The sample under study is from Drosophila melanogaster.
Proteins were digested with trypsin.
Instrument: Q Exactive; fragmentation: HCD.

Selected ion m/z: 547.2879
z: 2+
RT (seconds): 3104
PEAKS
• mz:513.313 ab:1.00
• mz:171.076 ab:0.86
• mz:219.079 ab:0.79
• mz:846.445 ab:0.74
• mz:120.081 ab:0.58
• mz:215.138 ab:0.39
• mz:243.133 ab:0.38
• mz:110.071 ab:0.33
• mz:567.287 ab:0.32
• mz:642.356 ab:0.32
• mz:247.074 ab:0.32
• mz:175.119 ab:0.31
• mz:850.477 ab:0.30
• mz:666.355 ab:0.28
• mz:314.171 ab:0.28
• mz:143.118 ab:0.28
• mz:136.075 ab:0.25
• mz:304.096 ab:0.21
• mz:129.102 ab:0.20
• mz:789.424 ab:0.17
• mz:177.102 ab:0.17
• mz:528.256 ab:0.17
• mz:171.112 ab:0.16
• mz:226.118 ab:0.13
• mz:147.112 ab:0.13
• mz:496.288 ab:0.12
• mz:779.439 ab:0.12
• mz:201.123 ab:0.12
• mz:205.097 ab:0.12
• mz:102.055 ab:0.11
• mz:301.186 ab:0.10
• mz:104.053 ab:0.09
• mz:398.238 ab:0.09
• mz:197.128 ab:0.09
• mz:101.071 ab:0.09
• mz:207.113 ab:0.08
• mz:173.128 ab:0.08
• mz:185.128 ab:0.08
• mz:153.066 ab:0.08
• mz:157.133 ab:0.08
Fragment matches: no assignments
Best match: no confident match